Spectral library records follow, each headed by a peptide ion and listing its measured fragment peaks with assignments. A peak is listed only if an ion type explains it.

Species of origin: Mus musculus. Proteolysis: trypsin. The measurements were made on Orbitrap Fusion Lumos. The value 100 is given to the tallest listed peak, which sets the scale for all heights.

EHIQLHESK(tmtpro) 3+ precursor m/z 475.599
110.071	100	imm. H
214.154	3	internal IQ-28
223.155	16	internal HI-28
239.113	11	a2
242.150	17	internal IQ
249.098	97	b2-18
251.150	17	internal HI
267.108	62	b2
269.680	3	y2(2+)
305.214	13	tag ion
355.233	3	internal IQL
362.182	23	b3-18
451.319	31	y1
480.256	2	a4
490.240	32	b4-18
492.292	12	internal HIQL
508.251	13	b4
520.341	2	y2-18
538.351	72	y2
593.340	4	a5
603.324	8	b5-18
621.335	13	b5
649.384	9	y3-18
667.393	54	y3
740.384	6	b6-18
804.452	41	y4
869.426	2	b7-18
917.535	8	y5
1027.584	5	y6-18
1045.594	3	y6
1158.679	9	y7
1295.738	5	y8
Match probability: 99%

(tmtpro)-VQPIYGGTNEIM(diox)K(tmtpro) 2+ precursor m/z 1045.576
136.075	4	imm. Y
305.213	35	tag ion
339.202	23	internal QPI
376.286	38	a1
404.282	87	b1
451.318	61	y1
502.266	6	internal QPIY
504.345	10	a2
532.340	100	b2
614.351	8	y2
629.394	5	b3
714.484	10	a4
727.431	10	y3
742.476	34	b4
877.541	9	a5
905.540	20	b5
962.561	5	b6
1185.608	8	y8
1234.678	5	b9
1348.661	10	y9
1363.716	17	b10
1448.794	7	a11
1476.798	13	b11
Match probability: 90%